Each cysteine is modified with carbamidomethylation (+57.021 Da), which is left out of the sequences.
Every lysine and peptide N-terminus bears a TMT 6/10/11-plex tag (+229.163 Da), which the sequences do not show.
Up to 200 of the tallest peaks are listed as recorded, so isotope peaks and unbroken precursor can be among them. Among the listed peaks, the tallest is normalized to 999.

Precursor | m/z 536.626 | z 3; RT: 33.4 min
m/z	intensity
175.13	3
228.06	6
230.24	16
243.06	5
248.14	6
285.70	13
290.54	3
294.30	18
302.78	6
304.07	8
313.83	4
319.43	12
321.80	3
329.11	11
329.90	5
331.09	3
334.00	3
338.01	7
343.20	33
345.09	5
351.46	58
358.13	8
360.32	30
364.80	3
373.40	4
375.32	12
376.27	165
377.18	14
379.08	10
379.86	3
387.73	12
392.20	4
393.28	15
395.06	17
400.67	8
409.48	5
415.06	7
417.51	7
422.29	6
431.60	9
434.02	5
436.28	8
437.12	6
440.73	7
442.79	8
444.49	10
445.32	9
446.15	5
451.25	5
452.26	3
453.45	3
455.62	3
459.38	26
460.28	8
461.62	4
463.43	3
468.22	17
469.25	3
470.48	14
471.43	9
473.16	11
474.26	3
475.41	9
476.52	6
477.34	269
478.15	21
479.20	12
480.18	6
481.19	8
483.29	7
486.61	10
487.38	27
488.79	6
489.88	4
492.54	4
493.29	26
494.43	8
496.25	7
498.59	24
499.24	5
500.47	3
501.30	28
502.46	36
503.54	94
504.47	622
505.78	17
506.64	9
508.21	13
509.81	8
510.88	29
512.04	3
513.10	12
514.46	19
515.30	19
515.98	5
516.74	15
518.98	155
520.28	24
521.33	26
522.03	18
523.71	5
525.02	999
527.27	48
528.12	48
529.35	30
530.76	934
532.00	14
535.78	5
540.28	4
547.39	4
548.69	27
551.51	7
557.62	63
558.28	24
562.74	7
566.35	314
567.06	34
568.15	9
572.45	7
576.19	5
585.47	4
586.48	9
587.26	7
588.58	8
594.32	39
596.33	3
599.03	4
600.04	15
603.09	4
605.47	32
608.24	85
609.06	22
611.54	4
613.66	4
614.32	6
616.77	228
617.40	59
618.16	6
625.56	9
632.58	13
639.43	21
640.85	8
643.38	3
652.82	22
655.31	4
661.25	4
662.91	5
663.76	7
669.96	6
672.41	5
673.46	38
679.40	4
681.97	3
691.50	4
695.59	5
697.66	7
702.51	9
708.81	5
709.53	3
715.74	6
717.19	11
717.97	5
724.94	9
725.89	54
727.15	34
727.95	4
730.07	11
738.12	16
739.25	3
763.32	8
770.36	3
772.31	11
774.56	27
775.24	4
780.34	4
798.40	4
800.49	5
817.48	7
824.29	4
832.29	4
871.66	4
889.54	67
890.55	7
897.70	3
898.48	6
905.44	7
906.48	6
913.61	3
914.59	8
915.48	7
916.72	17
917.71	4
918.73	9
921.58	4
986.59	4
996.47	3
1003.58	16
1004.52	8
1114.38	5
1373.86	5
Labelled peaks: 376.27: y1, 477.34: y2, 605.47: y3, 360.32: y4^2, 343.20: b1, 673.46: b4, 774.56: b5, 889.54: b6, 502.46: b7^2, 566.35: b8^2, 616.77: b9^2, 493.29: b7-18^2, 608.24: b9-18^2 or b9-17^2, 530.76: precursor-18^3, 377.18: y1 M+1, 478.15: y2 M+1, 890.55: b6 M+1
Proposed sequence: LSQDTDNQTK (99%)
Modified residues: only the fixed ones
Molecular formula: C61[13C]8H116N16[15N]2O25
Calculated monoisotopic mass: 1606.8568 Da
Intensity explained: 38%
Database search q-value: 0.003
Neutral mass: 1606.856 Da

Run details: Biological source: Homo sapiens. Experimental condition: fraction: 17. Proteins were digested with trypsin. Instrument and fragmentation method: Orbitrap Fusion Lumos, CID. Fragments were measured at unit resolution, so match them within 0.5 m/z.